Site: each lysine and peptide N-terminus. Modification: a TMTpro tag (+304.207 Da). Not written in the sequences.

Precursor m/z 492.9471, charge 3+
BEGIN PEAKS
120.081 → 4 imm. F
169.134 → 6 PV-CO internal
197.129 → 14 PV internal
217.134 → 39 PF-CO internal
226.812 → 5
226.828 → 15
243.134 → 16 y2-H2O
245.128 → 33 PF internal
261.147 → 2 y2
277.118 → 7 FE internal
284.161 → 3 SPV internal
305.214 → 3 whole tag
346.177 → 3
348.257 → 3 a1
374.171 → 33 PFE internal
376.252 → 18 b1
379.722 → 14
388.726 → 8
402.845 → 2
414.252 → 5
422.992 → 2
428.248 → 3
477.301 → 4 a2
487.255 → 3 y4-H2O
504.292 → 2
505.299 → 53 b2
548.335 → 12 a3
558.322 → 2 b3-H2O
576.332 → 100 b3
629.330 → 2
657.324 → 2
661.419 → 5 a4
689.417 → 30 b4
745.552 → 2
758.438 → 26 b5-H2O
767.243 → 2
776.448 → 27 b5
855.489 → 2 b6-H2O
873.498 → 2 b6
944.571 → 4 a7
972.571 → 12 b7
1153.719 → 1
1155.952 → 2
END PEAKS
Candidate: AEAISPVPFEI
Reliability: almost certain
Chemical formula: C63[13C]7H110N12[15N]2O20
Mass error: -0.1 ppm
Matched intensity: 87%
Backbone bonds with an ion: 8 of 10
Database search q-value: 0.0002
Organism: Bdellovibrio bacteriovorus

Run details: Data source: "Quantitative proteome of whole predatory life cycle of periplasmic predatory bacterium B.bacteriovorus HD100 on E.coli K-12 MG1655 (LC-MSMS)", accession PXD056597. Sampled organism(s): Bdellovibrio bacteriovorus HD100. The peptides result from digestion with trypsin. Spectra were acquired on Orbitrap Fusion Lumos.